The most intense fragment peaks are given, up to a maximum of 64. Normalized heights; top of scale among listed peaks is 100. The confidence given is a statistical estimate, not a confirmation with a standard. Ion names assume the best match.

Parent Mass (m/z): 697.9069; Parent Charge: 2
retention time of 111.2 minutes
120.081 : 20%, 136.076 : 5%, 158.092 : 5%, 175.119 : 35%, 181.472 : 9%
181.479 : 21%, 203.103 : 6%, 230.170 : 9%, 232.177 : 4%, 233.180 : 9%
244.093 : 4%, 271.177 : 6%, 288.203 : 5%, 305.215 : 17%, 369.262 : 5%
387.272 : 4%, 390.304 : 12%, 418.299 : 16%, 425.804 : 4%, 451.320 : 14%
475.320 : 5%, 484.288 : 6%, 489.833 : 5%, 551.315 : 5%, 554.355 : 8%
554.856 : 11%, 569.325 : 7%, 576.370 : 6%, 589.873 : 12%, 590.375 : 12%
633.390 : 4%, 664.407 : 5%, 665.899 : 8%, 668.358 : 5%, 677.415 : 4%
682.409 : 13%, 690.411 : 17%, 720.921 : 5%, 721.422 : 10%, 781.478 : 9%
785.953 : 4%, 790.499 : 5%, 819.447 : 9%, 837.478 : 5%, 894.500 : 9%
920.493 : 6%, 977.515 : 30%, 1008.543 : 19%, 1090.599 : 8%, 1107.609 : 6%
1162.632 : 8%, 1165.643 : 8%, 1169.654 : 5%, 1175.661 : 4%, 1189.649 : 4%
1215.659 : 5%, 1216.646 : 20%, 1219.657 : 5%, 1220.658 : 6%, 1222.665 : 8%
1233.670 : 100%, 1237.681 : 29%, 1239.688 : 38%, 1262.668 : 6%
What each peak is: y1 +R at 175.119, y2 +I at 288.203, y3 +V at 387.272, y8 at 819.447, y9 +T at 920.493, y10 +G at 977.515, b1 +[TMTpro]-L at 418.299, b2 +G at 475.320, b3 +T at 576.370, b4 +G at 633.390, b5 +G at 690.411, b6 +F at 837.478, b7 +G at 894.500, b8 +N at 1008.543, b9 +V at 1107.609, y1-NH3 at 158.092, y2-NH3 at 271.177, y3-H2O at 369.262, y4-NH3 at 484.288, a1 at 390.304, imm F at 120.081, whole tag at 305.215
Top hit: [TMTpro]-LGTGGFGNVIR (prob. 99%)
Chemical formula: C56[13C]7H104N16[15N]2O17; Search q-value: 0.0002; Neutral mass: 1393.799 Da; Order taken from the database: none

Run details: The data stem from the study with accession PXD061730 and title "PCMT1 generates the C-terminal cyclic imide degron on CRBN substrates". Organisms in this study: Homo sapiens and Mus musculus. Recorded for this sample: run type: fraction series; material: hippocampus; tmt channels: wild type and Crbn knockout mice (4 each); fraction: 4. The sample was digested using trypsin. Acquisition: HCD on Orbitrap Eclipse.